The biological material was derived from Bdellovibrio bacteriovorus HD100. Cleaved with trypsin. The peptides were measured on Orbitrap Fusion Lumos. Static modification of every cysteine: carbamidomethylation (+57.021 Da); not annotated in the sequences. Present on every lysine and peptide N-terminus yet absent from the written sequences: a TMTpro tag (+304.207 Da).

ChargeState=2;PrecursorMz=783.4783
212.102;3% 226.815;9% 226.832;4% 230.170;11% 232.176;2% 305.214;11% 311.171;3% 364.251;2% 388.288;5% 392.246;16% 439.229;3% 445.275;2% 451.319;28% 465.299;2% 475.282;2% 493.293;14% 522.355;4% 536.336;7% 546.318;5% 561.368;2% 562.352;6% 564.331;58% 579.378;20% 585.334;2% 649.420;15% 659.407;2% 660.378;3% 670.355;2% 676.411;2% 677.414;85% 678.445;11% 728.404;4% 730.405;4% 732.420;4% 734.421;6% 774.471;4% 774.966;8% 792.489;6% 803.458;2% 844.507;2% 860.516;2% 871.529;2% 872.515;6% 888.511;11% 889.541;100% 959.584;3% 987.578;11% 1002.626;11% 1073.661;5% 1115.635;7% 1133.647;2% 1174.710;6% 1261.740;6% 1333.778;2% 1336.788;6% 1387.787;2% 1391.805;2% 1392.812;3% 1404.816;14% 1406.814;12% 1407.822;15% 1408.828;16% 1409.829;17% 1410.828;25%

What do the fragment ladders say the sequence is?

The 2+ precursor at m/z 783.4783 corresponds to a neutral mass of 1564.942 Da.

Reading from the C-terminal end, the y series starts at water plus a proton (19.018):
y1 451.319: +432.301 = K(+304.21)
y2 579.378: +128.059 = Q
y3 678.445: +99.067 = V
y4 792.489: +114.044 = N
y5 889.541: +97.052 = P
y6 1002.626: +113.085 = L/I
y7 1073.661: +71.035 = A
y8 1174.710: +101.049 = T
What remains between the final y ion and the whole peptide (MH+)? 391.24 = S with the terminal +304.21

b series, N-terminal end first, starting from the mass of a proton (1.007):
b1 392.246: +391.239 = S with the terminal +304.21
b2 493.293: +101.047 = T
b3 564.331: +71.038 = A
b4 677.414: +113.083 = L/I
b5 774.471: +97.057 = P
b6 888.511: +114.040 = N
b7 987.578: +99.067 = V
b8 1115.635: +128.057 = Q
From the end of the b ladder to the whole peptide (MH+, less water): 432.30 = K(+304.21)

Match: STALPNVQK, calculated mass 1564.943 Da. Note that the steps do not separate L from I.

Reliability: very high
Fragment assignments: 212.102 (internal-PN) | 305.214 (whole tag) | 311.171 (internal-PNV) | 364.251 (a1) | 392.246 (b1) | 439.229 (internal-PNVQ) | 445.275 (y5 2+) | 451.319 (y1) | 465.299 (a2) | 475.282 (b2-H2O) | 493.293 (b2) | 536.336 (a3) | 546.318 (b3-H2O) | 561.368 (y2-H2O) | 562.352 (y2-NH3) | 564.331 (b3) | 579.378 (y2) | 649.420 (a4) | 659.407 (b4-H2O) | 677.414 (b4) | 678.445 (y3) | 774.471 (b5) | 774.966 (precursor-NH3 2+) | 792.489 (y4) | 860.516 (a6) | 872.515 (y5-NH3) | 888.511 (b6) | 889.541 (y5) | 959.584 (a7) | 987.578 (b7) | 1002.626 (y6) | 1073.661 (y7) | 1115.635 (b8) | 1174.710 (y8)